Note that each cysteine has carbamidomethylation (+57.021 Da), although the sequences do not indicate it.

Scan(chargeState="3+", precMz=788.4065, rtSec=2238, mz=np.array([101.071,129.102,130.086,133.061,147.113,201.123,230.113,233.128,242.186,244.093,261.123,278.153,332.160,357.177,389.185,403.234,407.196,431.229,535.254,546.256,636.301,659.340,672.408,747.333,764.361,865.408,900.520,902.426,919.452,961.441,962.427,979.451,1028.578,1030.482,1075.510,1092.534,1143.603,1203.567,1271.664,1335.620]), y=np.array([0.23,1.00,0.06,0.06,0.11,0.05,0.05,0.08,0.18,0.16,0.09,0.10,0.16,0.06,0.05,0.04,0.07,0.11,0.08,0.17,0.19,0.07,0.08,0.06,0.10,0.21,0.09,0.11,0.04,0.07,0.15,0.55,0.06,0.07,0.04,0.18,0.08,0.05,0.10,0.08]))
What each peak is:
- 147.113: y1+
- 278.153: y2+
- 407.196: y3+
- 535.254: y4+
- 636.301: y5+
- 764.361: y6+
- 865.408: y7+
- 979.451: y8+
- 1092.534: y9+
- 1335.620: y11+
- 242.186: b2+
- 672.408: b6+
- 900.520: b8+
- 1028.578: b9+
- 1143.603: b10+
- 1271.664: b11+
- 129.102: y1-H2O+
- 130.086: y1-NH3+
- 261.123: y2-NH3+
- 389.185: y3-H2O+
- 747.333: y6-NH3+
- 961.441: y8-H2O+
- 962.427: y8-NH3+
- 1075.510: y9-NH3+
- 1203.567: y10-NH3+
- 230.113: internal TQ
- 244.093: internal QD
- 332.160: internal PYA
- 357.177: internal DLQ
- 431.229: internal PYAV
- 546.256: internal PYAVD
- 659.340: internal PYAVDL
- 101.071: imm. Q
Match: LKPYAVDLQDQINTQTQEMK
Confidence: 90%
Mods: none
Monoisotopic mass: 2362.1839 Da
Intensity explained: 92%
Bond coverage: 14 of 19
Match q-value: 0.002
Neutral mass: 2362.198 Da
Order taken from the database: L1-K2, P3-V6, D7-L8

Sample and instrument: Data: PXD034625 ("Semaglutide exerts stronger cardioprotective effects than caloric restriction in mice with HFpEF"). Taxonomy: Mus musculus. Digestion: trypsin. The method of fragmentation was HCD.